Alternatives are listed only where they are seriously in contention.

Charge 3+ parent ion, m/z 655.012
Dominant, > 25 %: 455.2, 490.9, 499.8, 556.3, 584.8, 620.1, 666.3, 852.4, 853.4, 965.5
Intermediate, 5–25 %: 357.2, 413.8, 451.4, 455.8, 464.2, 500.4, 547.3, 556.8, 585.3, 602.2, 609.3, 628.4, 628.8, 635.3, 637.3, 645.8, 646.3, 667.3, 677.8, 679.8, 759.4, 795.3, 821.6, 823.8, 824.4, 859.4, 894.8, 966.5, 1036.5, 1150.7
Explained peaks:
357.2  b4²⁺
413.8  b5²⁺
464.2  b6²⁺
499.8  b7²⁺
547.3  b8-H2O²⁺
556.3  b8²⁺ or a3
584.8  b9²⁺
609.3  y5
666.3  y6
667.3  y6 M+1
677.8  b11²⁺
759.4  b12²⁺
795.3  y7
824.4  b13²⁺
852.4  y8
853.4  y8 M+1
859.4  b14²⁺
894.8  b15²⁺
965.5  y9
966.5  y9 M+1
1036.5  y10
1150.7  b9-H2O
Best candidate: [TMTpro]-AHAELTALGEGYEAAR
Match probability: 99%
Mods: a TMTpro tag on the N-terminus
Molecular formula: C79[13C]7H136N22[15N]2O28
Matched intensity: 59%
Bond coverage: 12 of 15
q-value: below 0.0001
Stretches of unproven order: A1-E4

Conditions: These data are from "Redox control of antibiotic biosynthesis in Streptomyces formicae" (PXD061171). Material from Streptomyces formicae was analysed. The sample: material: whole-cell biomass; medium: SFM agar; time: 5 days growth. Proteins were proteolysed with trypsin. The spectra come from Orbitrap Eclipse, and fragmentation was by CID. Fragment m/z values are accurate only to about 0.5.